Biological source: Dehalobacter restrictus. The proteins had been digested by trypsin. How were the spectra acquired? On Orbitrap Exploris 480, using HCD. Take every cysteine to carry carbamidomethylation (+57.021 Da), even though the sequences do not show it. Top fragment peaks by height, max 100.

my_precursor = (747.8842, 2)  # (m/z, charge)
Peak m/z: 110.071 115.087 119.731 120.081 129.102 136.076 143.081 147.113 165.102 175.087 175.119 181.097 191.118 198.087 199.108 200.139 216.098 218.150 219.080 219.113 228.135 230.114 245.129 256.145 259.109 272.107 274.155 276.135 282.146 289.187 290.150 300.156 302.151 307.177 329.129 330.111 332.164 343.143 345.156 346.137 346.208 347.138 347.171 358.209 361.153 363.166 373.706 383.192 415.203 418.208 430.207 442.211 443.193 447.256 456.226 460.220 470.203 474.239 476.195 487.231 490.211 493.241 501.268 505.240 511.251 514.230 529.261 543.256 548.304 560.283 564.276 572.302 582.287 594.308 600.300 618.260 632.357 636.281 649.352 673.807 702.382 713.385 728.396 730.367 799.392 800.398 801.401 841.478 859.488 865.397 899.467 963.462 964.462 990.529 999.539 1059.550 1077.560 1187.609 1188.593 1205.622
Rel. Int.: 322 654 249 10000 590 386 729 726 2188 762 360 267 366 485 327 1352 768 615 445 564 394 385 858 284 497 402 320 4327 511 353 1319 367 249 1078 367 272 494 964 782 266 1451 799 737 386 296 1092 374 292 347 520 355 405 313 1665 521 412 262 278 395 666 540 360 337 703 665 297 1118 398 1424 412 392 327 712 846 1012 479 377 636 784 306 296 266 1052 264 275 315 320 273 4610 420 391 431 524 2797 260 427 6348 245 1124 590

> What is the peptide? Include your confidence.
AAFQSMIPTTTGAAK (very strong)

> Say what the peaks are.
y1 = 147.113; y2 = 218.150; y3 = 289.187; y4 = 346.208; y5 = 447.256; y6 = 548.304; y7 = 649.352; y8^2 = 373.706; y9 = 859.488; y10 = 990.529; y11 = 1077.560; y12 = 1205.622; b2 = 143.081; b3 = 290.150; b4 = 418.208; b5 = 505.240; b6 = 636.281; y1-H2O = 129.102; y2-H2O = 200.139; y8-H2O = 728.396; y9-H2O = 841.478; y11-H2O = 1059.550; y12-H2O = 1187.609; y12-H2O^2 = 594.308; b5-H2O = 487.231; a2 = 115.087; internal-PT-H2O = 181.097; internal-AF-CO = 191.118; internal-QS-H2O = 198.087; internal-PT = 199.108; internal-QS = 216.098; internal-SM = 219.080; internal-AF = 219.113; internal-TGA = 230.114; internal-FQ = 276.135; internal-PTT-H2O = 282.146; internal-PTT = 300.156; internal-QSM-H2O = 329.129; internal-SMI = 332.164; internal-FQS-H2O = 345.156; internal-QSM = 347.138; internal-AFQ = 347.171; internal-FQS = 363.166; internal-QSMI = 460.220; internal-PTTTGA = 529.261; imm(F) = 120.081

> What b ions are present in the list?
b2, b3, b4, b5 and b6.